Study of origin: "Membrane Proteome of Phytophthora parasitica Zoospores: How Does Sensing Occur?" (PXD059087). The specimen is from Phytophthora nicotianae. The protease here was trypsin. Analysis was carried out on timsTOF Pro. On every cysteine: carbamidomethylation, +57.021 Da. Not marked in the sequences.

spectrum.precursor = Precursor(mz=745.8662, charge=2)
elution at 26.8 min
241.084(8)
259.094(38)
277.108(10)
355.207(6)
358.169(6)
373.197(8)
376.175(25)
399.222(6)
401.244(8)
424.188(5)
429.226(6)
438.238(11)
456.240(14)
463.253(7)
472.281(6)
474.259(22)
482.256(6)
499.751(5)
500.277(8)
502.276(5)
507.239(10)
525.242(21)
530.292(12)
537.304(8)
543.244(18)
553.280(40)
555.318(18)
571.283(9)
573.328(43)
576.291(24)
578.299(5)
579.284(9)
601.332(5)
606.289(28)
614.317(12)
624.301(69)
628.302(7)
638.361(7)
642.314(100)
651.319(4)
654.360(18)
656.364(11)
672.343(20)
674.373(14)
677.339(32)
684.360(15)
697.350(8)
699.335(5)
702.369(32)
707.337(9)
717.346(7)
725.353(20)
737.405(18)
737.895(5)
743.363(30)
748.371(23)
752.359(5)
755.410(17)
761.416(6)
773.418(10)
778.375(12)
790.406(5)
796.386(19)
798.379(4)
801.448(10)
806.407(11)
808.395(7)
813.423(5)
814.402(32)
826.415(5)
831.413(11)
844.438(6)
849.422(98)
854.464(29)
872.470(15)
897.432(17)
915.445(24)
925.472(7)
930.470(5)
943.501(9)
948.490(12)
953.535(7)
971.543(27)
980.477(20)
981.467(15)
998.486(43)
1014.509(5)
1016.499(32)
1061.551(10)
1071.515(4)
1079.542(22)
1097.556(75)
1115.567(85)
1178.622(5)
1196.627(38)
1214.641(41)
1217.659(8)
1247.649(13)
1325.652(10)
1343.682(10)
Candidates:
- GDAPTTVTATTVVEE 99%
Elemental formula: C62H103N15O27; Calculated mass: 1489.7148 Da; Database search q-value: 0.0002; Organism: Phytophthora nicotianae; Cleavage: one end was not made by the enzyme
Fragment ions: 277.11 is y2, 376.18 is y3, 576.29 is y5, 677.34 is y6, 748.37 is y7, 849.42 is y8, 948.49 is y9, 1247.65 is y12, 543.24 is b6, 642.31 is b7, 743.36 is b8, 814.40 is b9, 915.45 is b10, 1016.50 is b11, 1115.57 is b12, 1214.64 is b13, 1343.68 is b14, 259.09 is y2-H2O, 358.17 is y3-H2O, 831.41 is y8-H2O, 424.19 is b5-H2O, 525.24 is b6-H2O, 624.30 is b7-H2O, 725.35 is b8-H2O, 796.39 is b9-H2O, 897.43 is b10-H2O, 998.49 is b11-H2O, 1097.56 is b12-H2O, 1196.63 is b13-H2O, 1325.65 is b14-H2O, 614.32 is a7, 401.24 is TTVV internal, 500.28 is PTTVT internal